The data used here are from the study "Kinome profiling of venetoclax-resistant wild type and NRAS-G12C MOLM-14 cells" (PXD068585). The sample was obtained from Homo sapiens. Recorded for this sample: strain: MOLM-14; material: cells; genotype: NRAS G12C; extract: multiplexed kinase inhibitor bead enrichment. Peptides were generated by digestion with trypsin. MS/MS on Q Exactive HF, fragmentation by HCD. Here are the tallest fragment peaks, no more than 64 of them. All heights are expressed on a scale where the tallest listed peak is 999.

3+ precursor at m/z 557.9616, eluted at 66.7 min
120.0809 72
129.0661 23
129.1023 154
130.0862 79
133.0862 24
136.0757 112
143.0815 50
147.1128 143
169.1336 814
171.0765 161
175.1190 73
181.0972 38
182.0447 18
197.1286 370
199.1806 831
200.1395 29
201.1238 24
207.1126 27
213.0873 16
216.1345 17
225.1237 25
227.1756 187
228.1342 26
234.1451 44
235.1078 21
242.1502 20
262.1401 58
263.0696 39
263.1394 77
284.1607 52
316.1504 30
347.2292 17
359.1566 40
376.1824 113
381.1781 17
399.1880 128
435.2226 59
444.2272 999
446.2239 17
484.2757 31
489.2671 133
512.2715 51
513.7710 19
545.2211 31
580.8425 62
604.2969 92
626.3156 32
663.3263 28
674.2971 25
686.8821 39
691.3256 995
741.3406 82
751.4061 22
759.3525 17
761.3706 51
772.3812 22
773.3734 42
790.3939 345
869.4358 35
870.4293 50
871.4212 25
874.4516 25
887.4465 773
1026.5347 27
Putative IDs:
  [+42.0106]-QEPDKRPVFADISK (confidence 0.40)
Precursor neutral mass: 1670.863 Da
What each peak is: imm. F at 120.0809, y1-H2O+ at 129.1023, y1-NH3+ at 130.0862, a1+ at 143.0815, y1+ at 147.1128, b1+ at 171.0765, y2-H2O+ at 216.1345, y2+ at 234.1451, y3+ at 347.2292, y10++ at 580.8425, b11++ at 663.3263, y12++ at 686.8821, y13++ at 751.4061